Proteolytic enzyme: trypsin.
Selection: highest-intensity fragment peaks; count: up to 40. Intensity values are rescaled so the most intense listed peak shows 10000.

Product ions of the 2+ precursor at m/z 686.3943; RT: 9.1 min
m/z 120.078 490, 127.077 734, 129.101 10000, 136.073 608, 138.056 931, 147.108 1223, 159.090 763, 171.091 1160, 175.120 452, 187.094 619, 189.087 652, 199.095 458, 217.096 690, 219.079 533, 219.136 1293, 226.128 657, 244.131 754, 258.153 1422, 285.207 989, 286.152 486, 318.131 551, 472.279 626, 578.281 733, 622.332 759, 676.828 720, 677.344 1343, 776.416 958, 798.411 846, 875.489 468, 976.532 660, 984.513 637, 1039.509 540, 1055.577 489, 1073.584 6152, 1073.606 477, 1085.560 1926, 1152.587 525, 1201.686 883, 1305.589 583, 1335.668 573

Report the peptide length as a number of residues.
It contains 14 residues.

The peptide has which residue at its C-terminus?
K, lysine.

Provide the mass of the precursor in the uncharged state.
Mass (neutral) 1370.774 Da, computed as (m/z − 1.00728) × 2.

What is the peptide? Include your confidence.
GLKPTVVVSAEGSK
Assignment confidence: 0.99

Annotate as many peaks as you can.
- 129.101: y1-H2O
- 578.281: y6
- 677.344: y7
- 776.416: y8
- 875.489: y9
- 976.532: y10
- 1055.577: y11-H2O
- 1073.584: y11
- 1201.686: y12